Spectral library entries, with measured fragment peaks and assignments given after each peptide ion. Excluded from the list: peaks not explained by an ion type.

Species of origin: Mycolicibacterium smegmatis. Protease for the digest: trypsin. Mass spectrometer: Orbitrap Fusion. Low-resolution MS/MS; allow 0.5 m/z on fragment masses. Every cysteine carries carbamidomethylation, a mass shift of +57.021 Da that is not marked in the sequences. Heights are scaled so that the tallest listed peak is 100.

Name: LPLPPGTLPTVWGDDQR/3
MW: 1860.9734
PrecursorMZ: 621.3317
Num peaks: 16
157.1 14 y1-H2O
159.0 100 W immonium
175.2 33 y1
183.1 40 a2
211.2 30 b2
303.2 81 y2
418.4 16 y3
573.2 22 y5-NH3
590.3 51 y5
591.4 20 y5 iso1
676.4 21 b7
776.3 73 y6
777.3 25 y6 iso1
789.4 28 b8
790.5 14 b8 iso1
1086.6 13 b11
P(correct): 0.99

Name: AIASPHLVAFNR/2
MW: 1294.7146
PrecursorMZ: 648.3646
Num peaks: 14
157.1 62 a2
167.1 83 b2-H2O
175.1 59 y1
185.2 55 b2
256.1 21 b3
428.9 40 y7++
477.6 49 y8++
507.3 26 y4
606.3 60 y5
639.7 100 parent-H2O++
719.6 31 y6
953.6 64 y8
954.6 35 y8 iso1
1111.6 19 y10
P(correct): 0.99

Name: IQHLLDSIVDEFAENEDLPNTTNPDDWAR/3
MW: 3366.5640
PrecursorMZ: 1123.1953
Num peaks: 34
120.2 13 F immonium
175.1 33 y1
246.1 23 y2
379.3 41 b3
432.3 47 y3
433.3 13 y3 iso1
492.3 30 b4
493.2 12 b4 iso1
547.4 37 y4
605.5 19 b5
644.0 30 y11++
662.3 12 y5
700.5 12 y12++
720.5 22 b6
759.4 100 y6
760.4 56 y6 iso1
789.5 11 b7-H2O
807.5 28 b7
873.4 42 y7
874.4 27 y7 iso1
902.5 18 b8-H2O
920.6 23 b8
921.6 12 b8 iso1
974.5 22 y8
975.6 13 y8 iso1
1019.7 24 b9
1020.6 14 b9 iso1
1075.5 24 y9
1076.5 15 y9 iso1
1134.8 14 b10
1135.8 12 b10 iso1
1189.6 12 y10
1263.7 15 b11
1286.6 84 y11
P(correct): 0.99

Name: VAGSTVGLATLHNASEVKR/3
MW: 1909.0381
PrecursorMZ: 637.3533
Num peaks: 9
143.1 18 a2
171.1 10 b2
175.1 24 y1
698.5 10 y13++
857.5 8 b10
922.5 100 y8-H2O
940.5 8 y8
1053.6 6 y9
1154.8 6 y10
P(correct): 0.99

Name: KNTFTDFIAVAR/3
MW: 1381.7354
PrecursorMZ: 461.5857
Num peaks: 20
120.2 22 F immonium
158.0 11 y1-NH3
175.2 34 y1
229.2 17 y2-NH3
243.2 6 b2
246.1 14 y2
345.2 29 y3
416.3 100 y4
417.3 17 y4 iso1
474.2 4 b4-NH3
491.3 5 b4
529.3 33 y5
530.3 9 y5 iso1
574.3 3 b5-H2O
592.4 3 b5
676.4 3 y6
707.4 20 b6
837.4 4 b7-NH3
854.4 9 b7
855.4 4 b7 iso1
P(correct): 0.99

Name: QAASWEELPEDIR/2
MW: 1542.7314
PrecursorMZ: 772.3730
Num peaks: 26
157.1 6 y1-H2O
159.1 15 W immonium
172.1 16 a2
175.1 19 y1
182.1 12 b2-H2O
200.1 21 b2
253.2 7 b3-H2O
254.1 7 b3-NH3
271.2 14 b3 or y2-NH3
288.2 100 y2
341.1 8 b4-NH3
612.3 12 y5-NH3
629.4 60 y5
630.4 7 y5 iso1
742.4 24 y6
763.5 5 parent-H2O++
871.4 27 y7
872.3 6 y7 iso1
1000.5 27 y8
1001.5 8 y8 iso1
1186.6 17 y9
1187.6 6 y9 iso1
1273.6 17 y10
1344.6 18 y11
1345.6 6 y11 iso1
1415.5 6 y12
P(correct): 0.99